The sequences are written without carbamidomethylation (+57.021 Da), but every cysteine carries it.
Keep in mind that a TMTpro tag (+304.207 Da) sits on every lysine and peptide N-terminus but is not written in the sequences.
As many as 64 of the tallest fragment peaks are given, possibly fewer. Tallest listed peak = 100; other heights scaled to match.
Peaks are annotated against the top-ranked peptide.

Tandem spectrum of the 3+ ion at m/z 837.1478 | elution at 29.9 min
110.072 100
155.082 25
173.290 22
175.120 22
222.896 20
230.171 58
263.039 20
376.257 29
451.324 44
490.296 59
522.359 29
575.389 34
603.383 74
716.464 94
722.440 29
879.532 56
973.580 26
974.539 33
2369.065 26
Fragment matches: 110.072 = immonium H | 155.082 = internal PG | 376.257 = b1 | 451.324 = y1 | 490.296 = b2 | 522.359 = y2 | 575.389 = a3 | 603.383 = b3 | 716.464 = b4 | 722.440 = y4 | 879.532 = b5
Match: ANIIYPGHGPVIHNAEAK [highly likely, 90%]
PTMs: only the fixed ones | Elemental formula: C102[13C]14H183N27[15N]4O30 | Calculated mass: 2508.4098 Da | Precursor error: +4.7 ppm | Protein match: Endoribonuclease LACTB2 (Lactb2, Q99KR3) | Protein positions: 192-209 | Protein's organism: Mus musculus | Order taken from the database: P6-N14, A15-E16

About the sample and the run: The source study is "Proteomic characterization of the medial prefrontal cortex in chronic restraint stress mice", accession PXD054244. Biological source: Mus musculus. Sample details: material: medial prefrontal cortex. The enzyme used for digestion was trypsin. Spectra were acquired on Orbitrap Fusion Lumos.